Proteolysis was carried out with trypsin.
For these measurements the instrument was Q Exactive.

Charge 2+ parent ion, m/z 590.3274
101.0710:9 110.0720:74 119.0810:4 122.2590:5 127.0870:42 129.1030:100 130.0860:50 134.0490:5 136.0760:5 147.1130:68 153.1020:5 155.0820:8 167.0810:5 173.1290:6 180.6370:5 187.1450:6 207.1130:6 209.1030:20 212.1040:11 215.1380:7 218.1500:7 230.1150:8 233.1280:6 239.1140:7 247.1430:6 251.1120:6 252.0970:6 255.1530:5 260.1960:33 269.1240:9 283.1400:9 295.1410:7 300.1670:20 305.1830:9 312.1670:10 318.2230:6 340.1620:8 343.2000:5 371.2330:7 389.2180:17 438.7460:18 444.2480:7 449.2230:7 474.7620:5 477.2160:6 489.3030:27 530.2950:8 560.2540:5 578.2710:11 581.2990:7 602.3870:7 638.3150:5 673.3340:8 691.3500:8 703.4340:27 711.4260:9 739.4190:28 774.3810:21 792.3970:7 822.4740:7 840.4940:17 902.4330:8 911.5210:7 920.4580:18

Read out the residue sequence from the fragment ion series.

The neutral mass calculated from the precursor m/z 590.3274 and charge 2+ is 1178.640 Da.

For the y series, read from the C-terminus and start from water plus a proton (19.018):
y1 147.1130: +128.0952 = K
y2 260.1960: +113.0830 = L/I
y4 489.3030: +229.1070 = maybe Q + T; order not shown
y5 602.3870: +113.0840 = L/I
y6 703.4340: +101.0470 = T
y7 840.4940: +137.0600 = H
y8 911.5210: +71.0270 = A
Subtract the last y ion from the whole peptide (MH+): 268.13 = unidentified residues

b-ion series, N-terminus onward, starting at 1.007 (a proton):
b2 155.0820: +154.0747 = maybe G + P; order not shown
b3 269.1240: +114.0420 = N
b4 340.1620: +71.0380 = A
b5 477.2160: +137.0540 = H
b6 578.2710: +101.0550 = T
b7 691.3500: +113.0790 = L/I
b8 792.3970: +101.0470 = T
b9 920.4580: +128.0610 = Q
Mass difference, last b ion to MH+ minus H2O: 241.18 = maybe K + L/I; order not shown

These steps get as far as (154.0747 Da)NAHTLTQLK, leaving the gaps open. L stands for leucine or isoleucine, which have the same mass.

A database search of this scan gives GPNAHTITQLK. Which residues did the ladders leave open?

GP accounts for the 154.0747 gap (calc. 154.074).
Whole peptide: calculated 1178.641 Da, measured 1178.640.

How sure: 0.99
Fragment annotation: 101.0710 imm(Q), 110.0720 imm(H), 127.0870 a2, 129.1030 y1-H2O, 130.0860 y1-NH3, 147.1130 y1, 155.0820 b2, 187.1450 int TI-CO, 209.1030 int AH, 212.1040 int PN, 215.1380 int TI, 230.1150 int TQ, 239.1140 b5++, 251.1120 b3-H2O, 252.0970 b3-NH3, 260.1960 y2, 269.1240 b3, 283.1400 int PNA, 312.1670 a4, 340.1620 b4, 343.2000 int ITQ, 371.2330 y3-NH3, 444.2480 int TITQ, 449.2230 a5, 477.2160 b5, 489.3030 y4, 560.2540 b6-H2O, 578.2710 b6, 602.3870 y5, 673.3340 b7-H2O, 691.3500 b7, 703.4340 y6, 774.3810 b8-H2O, 792.3970 b8, 822.4740 y7-H2O, 840.4940 y7, 911.5210 y8, 920.4580 b9